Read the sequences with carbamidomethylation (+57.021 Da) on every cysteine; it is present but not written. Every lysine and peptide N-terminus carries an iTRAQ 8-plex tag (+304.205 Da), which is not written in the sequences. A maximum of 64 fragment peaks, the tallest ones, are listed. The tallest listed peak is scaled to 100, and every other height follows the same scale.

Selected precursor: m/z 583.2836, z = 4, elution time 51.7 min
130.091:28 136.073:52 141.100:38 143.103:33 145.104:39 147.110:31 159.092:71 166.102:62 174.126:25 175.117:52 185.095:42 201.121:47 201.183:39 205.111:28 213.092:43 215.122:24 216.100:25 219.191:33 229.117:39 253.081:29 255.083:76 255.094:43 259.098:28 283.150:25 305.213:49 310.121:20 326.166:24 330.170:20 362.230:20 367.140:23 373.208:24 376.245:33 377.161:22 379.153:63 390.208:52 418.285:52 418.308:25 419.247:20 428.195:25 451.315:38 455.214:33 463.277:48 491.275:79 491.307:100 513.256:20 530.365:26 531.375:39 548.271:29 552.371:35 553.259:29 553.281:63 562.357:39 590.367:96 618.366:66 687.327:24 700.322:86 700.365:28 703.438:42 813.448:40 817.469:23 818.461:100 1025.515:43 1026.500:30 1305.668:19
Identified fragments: {"y1": 175.117, "y3": 390.208, "y4": 553.281, "y8": 1025.515, "y8^2+": 513.256, "y12^2+": 700.322, "b2": 590.367, "b3": 703.438, "b4": 818.461, "b9": 1305.668, "a2": 562.357, "immonium Y": 136.073, "immonium W": 159.092, "whole tag": 305.213}
Interpretation: WVLDIGDSDPDIFYTNR (confidence 99%)
Modifications: only the fixed ones
Formula: C99[13C]7H156N25[15N]O33
Precursor error: -20.6 ppm
Bond coverage: 8 of 16
Source protein: Beta-amylase (Ahy_A03g015471, A0A445E0P5)
Residues the ladder does not order: W1-V2, G6-D9, P10-F13, T15-N16

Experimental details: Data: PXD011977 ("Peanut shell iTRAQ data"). The sample was sourced from Arachis hypogaea. Sample details: run type: fraction series; material: shell; extract: high-pH reversed-phase peptide fraction; itraq channels: mixed treatment conditions. The proteins underwent trypsin digestion. Instrument | TripleTOF 5600.